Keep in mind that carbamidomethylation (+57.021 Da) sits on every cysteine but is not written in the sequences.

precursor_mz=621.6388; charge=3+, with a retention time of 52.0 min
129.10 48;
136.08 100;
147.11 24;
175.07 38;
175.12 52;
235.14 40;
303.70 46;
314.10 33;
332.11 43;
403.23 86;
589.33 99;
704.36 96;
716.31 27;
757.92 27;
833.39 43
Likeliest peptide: DSEIKAGVTEEDSVLDR, probable, 90%
Mods: none
Molecular formula: C76H127N21O33
Precursor mass error: +2.2 ppm
Backbone bonds with an ion: 6 of 16
From protein: Mid-cell-anchored protein Z (mapZ, A0AAX1JZV0)
Organism: Streptococcus mutans
Neutral mass: 1861.895 Da
Residues the ladder does not order: D1-E3, I4-E10, S13-V14, L15-D16
Fragment ions:
175.12 → y1
403.23 → y3
589.33 → y5
704.36 → y6
833.39 → y7
332.11 → b3
314.10 → b3-H2O
175.07 → a2

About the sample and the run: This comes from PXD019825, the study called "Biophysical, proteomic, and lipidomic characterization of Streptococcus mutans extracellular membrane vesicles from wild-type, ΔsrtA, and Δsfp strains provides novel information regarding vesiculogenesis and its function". Sample species: Streptococcus mutans serotype C. Sample details: material: cytoplasmic membrane; medium: Terleckyj defined medium; genotype: sfp deletion. Cleaved with trypsin. Spectra from Q Exactive HF.